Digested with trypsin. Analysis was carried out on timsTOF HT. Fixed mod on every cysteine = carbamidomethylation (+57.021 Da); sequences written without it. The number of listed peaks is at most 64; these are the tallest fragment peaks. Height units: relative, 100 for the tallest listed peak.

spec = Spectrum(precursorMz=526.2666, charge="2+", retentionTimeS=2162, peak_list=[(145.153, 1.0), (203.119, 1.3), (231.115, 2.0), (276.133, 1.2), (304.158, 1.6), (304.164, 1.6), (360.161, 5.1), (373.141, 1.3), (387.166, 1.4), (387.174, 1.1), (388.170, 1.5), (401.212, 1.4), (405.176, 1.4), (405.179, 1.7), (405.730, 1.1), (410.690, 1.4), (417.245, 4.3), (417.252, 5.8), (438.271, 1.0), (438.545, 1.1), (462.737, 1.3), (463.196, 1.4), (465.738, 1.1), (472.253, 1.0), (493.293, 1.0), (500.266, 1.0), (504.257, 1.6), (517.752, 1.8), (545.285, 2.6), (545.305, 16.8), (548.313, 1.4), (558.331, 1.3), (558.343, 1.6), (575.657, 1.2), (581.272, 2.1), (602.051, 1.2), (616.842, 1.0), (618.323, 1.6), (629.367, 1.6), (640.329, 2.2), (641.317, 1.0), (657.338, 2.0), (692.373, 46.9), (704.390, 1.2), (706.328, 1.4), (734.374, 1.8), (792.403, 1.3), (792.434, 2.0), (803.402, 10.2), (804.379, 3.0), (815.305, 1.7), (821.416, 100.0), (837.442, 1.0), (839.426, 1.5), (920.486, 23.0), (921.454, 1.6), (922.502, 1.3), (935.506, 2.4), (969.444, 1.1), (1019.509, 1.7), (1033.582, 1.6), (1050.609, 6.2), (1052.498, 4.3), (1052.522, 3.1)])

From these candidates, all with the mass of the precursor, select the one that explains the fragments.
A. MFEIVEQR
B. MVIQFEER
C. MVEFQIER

The answer is C. Matching b and y ions: 1 for A, 5 for B and 8 for C.

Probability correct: 99%
Fragment matches: 821.416 [y6]; 692.373 [y5]; 920.486 [y7]; 545.305 [y4]; 803.402 [y6-H2O]; 360.161 [b3]; 417.245 [y3]; 804.379 [y6-NH3]; 231.115 [b2]; 517.752 [prec-NH3++]; 304.164 [y2]; 387.166 [int. EFQ-H2O]; 405.176 [int. EFQ]; 203.119 [a2]; 276.133 [int. FQ]